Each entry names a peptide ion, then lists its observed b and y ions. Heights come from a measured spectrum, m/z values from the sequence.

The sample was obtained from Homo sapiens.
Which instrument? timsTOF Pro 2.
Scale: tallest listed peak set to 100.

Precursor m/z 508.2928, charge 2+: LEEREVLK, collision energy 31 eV
756.39;100 (b6)|243.13;65 (b2)|260.20;48 (y2)|773.45;46 (y6)|869.47;37 (b7)
902.49;35 (y7)|528.28;32 (b4)|372.18;29 (b3)|644.41;24 (y5)|657.32;23 (b5)
488.31;10 (y4)

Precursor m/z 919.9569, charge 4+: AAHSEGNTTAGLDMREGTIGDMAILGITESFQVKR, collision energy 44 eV
1144.01;100 (b23++)|530.34;78 (y4)|764.44;78 (y6)|1042.97;78 (b21++)|555.76;74 (b12++)
554.31;74 (y9++)|582.82;66 (y10++)|956.94;62 (b19++)|821.37;62 (b16++)|849.88;61 (b17++)
497.77;59 (y8++)|1107.62;59 (y9)|402.28;57 (y3)|280.14;56 (b3)|939.51;53 (y17++)
499.22;53 (b11++)|1164.64;50 (y10)|613.28;49 (b13++)|639.36;49 (y11++)|367.17;48 (b4)
893.48;48 (y7)|1200.55;48 (b24++)|1285.60;48 (b26++)|496.22;47 (b5)|1277.72;47 (y11)
677.41;45 (y5)|1342.14;43 (b27++)|1108.49;39 (b22++)|695.91;39 (y12++)|994.53;38 (y8)
1369.20;37 (y25++)|796.95;36 (y14++)|1390.81;35 (y12)|940.41;34 (b10)|1110.52;32 (b12)
900.40;25 (b18++)|997.43;25 (b11)|1225.54;21 (b13)|1257.09;15 (b25++)|768.33;9 (b8)
667.28;6 (b7)

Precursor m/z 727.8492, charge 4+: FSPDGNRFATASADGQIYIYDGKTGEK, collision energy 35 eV
587.29;100 (y10++)|707.86;77 (y12++)|872.92;75 (y16++)|868.41;75 (b17++)|811.86;67 (b16++)
908.44;66 (y17++)|661.81;65 (b13++)|793.89;55 (y14++)|496.73;53 (b9++)|643.83;51 (y11++)
1173.58;50 (y10)|1006.48;48 (b19++)|562.32;47 (y5)|949.94;47 (b18++)|736.38;43 (y13++)
897.43;43 (y8)|1093.51;42 (b10)|619.34;41 (y6)|1010.52;41 (y9)|333.18;40 (y3)
447.19;39 (b4)|434.22;36 (y4)|734.37;31 (y7)|992.46;30 (b9)|1286.66;15 (y11)
921.42;7 (b8)|958.97;6 (y18++)

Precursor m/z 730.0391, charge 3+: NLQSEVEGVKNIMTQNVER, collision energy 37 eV
980.99;100 (y17++)|916.96;74 (y16++)|873.45;58 (y15++)|759.39;45 (y13++)|694.87;44 (y12++)
1084.56;41 (b10)|552.78;40 (y9++)|746.38;40 (y6)|616.82;39 (y10++)|1331.71;38 (y11)
877.42;37 (y7)|228.13;35 (b2)|1198.61;35 (b11)|356.19;34 (b3)|1037.53;33 (y18++)
836.42;31 (b15++)|443.22;28 (b4)|808.92;28 (y14++)|942.98;26 (b17++)|572.27;24 (b5)
1104.55;23 (y9)|857.40;22 (b8)|956.47;21 (b9)|990.50;21 (y8)|517.27;20 (y4)
645.33;14 (y5)

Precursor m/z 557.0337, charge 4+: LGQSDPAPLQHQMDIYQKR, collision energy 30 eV
778.90;100 (y12++)|299.17;49 (b3)|303.21;42 (y2)|386.20;38 (b4)|411.73;36 (y6++)
673.84;35 (y10++)|953.49;34 (y7)|1081.55;33 (y8)|730.38;32 (y11++)|862.95;28 (y14++)
1218.60;27 (y9)|707.42;26 (y5)|669.32;24 (b7)|822.45;24 (y6)|541.28;23 (y8++)
963.98;23 (y16++)|609.81;22 (y9++)|354.21;22 (y5++)|572.79;19 (b11++)|431.27;19 (y3)
814.42;19 (y13++)|598.28;18 (b6)|1007.52;18 (b10)|920.46;17 (y15++)|766.37;14 (b8)
501.23;14 (b5)|594.34;11 (y4)|1556.80;11 (y12)|1459.75;9 (y11)